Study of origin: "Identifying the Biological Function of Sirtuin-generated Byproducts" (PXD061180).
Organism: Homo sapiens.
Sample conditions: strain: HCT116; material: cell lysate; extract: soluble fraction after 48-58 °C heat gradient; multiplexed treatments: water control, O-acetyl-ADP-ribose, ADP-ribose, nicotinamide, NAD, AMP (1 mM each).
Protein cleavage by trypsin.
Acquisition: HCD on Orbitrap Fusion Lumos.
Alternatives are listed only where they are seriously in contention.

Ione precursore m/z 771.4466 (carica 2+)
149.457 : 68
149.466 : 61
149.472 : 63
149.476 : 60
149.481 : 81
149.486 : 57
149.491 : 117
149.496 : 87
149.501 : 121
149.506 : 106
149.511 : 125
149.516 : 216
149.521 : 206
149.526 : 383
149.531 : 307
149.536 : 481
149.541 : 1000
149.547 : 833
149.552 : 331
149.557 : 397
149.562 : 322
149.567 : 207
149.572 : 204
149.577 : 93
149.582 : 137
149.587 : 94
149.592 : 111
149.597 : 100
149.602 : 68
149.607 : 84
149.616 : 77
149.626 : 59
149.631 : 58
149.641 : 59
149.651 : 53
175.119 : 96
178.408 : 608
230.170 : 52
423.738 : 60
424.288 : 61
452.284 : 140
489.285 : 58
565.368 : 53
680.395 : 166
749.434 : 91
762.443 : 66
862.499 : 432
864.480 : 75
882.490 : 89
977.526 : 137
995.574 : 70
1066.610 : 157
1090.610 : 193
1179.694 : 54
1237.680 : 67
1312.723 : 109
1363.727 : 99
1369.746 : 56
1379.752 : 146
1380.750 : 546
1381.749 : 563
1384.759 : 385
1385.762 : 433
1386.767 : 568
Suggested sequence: (+304.21)-FIDTTLAITSR
Posterior probability: 90%
Could also be: none
Modified residues: a TMTpro tag on the N-terminus
Precursor error: +0.1 ppm
Cleavages seen: 8 of 10
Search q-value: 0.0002
Protein match: Mitochondrial import inner membrane translocase subunit Tim8 B (TIMM8B, Q9Y5J9)
Observed mass: 1540.879 Da
Order not shown by the fragments: T9-S10
Identified fragments:
y1: 175.12
y8: 862.50
y9: 977.53
y10: 1090.61
b1: 452.28
b2: 565.37
b3: 680.40
b5: 882.49
b6: 995.57
b7: 1066.61
b8: 1179.69
b5-18: 864.48
a1: 424.29
prec-18^2: 762.44